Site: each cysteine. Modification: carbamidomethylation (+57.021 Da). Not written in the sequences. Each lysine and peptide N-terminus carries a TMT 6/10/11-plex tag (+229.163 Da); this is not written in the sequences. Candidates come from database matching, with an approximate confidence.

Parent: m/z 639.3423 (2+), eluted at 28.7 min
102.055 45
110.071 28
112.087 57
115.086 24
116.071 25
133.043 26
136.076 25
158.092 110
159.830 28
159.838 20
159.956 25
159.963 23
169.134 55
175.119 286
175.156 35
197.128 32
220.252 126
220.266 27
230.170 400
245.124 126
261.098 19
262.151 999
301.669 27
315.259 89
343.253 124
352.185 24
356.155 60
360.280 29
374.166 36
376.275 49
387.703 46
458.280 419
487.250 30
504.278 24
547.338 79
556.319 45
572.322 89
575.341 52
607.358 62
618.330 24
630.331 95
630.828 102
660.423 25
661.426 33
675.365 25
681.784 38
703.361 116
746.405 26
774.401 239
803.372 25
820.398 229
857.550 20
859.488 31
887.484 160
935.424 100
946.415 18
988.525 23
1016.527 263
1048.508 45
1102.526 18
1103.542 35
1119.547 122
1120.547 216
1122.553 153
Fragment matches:
175.119,y1 +R
262.151,y2 +S
504.278,y4 +LE
820.398,y7 +NMA
935.424,y8 +D
343.253,b1 +L
458.280,b2 +D
572.322,b3 +N
703.361,b4 +M
774.401,b5 +A
887.484,b6 +L
1016.527,b7 +E
158.092,y1-NH3
245.124,y2-NH3
374.166,y3-NH3
487.250,y4-NH3
803.372,y7-NH3
315.259,a1
675.365,a4
746.405,a5
859.488,a6
988.525,a7
630.331,precursor-H2O++
630.828,precursor-NH3++
102.055,imm E
112.087,imm R-NH3
230.170,cleaved tag
Possible sequences:
* LDNMALESR (99%)
Modifications: only the fixed ones; Formula: C50[13C]4H93N14[15N]O18S; Error: +4.1 ppm; Explained intensity: 71%; Bonds covered: 8 of 8; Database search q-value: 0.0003; Measured neutral mass: 1276.670 Da

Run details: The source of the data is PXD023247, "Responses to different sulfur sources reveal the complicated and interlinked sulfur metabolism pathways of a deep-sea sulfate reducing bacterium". The sample was prepared from Oceanidesulfovibrio marinus. The sample: run type: fraction series; strain: CS1; material: cells. The peptides result from digestion with trypsin. Instrument: Q Exactive Plus, HCD.